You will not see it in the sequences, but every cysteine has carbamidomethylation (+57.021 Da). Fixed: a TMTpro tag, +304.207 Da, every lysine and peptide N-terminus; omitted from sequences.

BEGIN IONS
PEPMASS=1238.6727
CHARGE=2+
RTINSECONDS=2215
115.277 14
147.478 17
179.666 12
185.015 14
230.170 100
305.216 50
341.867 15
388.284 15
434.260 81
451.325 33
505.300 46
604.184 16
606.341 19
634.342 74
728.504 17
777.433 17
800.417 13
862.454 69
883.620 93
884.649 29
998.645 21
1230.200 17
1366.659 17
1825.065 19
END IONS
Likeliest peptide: EAELDMNEELDKK
Match probability: 90%
Other contenders: none found
Modifications: only the fixed ones; Chemical formula: C88[13C]21H181N19[15N]6O36S; Calculated monoisotopic mass: 2475.3348 Da; Error: -1.6 ppm; Matched intensity: 59%; Bond coverage: 7 of 12; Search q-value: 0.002; Taxon: Mus musculus
Marked peaks: y1+ = 451.325, y2+ = 883.620, y3+ = 998.645, b1+ = 434.260, b2+ = 505.300, b3+ = 634.342, b5+ = 862.454, a3+ = 606.341, cleaved tag = 305.216

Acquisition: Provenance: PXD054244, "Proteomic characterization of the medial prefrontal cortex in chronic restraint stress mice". Taxonomy: Mus musculus. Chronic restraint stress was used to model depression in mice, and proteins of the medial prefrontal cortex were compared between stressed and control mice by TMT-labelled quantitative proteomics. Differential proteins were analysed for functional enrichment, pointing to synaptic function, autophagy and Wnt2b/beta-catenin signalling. Sample details: material: medial prefrontal cortex. The protease here was trypsin. MS instrument: Orbitrap Fusion Lumos.